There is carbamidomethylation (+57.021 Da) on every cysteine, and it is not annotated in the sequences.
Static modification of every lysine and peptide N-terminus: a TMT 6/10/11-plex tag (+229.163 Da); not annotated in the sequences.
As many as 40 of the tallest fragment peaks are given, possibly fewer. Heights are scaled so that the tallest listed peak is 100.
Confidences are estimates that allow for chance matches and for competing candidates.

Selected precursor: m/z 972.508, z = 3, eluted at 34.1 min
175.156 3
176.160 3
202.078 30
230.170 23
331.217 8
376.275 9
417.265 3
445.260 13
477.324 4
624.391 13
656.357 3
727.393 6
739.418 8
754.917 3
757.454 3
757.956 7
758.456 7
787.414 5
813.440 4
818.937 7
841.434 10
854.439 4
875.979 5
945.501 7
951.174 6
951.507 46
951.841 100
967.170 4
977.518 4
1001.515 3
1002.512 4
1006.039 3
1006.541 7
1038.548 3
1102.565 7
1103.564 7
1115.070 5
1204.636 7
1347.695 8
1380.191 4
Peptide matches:
* TNPNANPM(ox)KEEITFDDFTK (0.99)
Elemental formula: C120[13C]12H206N27[15N]3O41S
Calculated mass: 2914.4991 Da
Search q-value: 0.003
Order not shown by the fragments: P3-N4, P7-I12
Peak assignments:
y1	376.275
y2	477.324
y3	624.391
y4	739.418
y5	854.439
y6	1001.515
y7	1102.565
b1	331.217
b2	445.260
b4	656.357
b5	727.393
b6	841.434
a2	417.265
a6	813.440
p-CH4SO+++	951.174
intact tag	230.170
y6 iso1	1002.512
y7 iso1	1103.564

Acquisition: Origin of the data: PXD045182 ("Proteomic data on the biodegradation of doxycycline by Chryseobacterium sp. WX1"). The sample material stems from Chryseobacterium sp. P567. Conditions of this sample: strain: WX1; material: cells; time: 24 h; medium: doxycycline degradation medium. Digestion was done with trypsin. MS2 spectra: HCD, acquired on Orbitrap Exploris 480.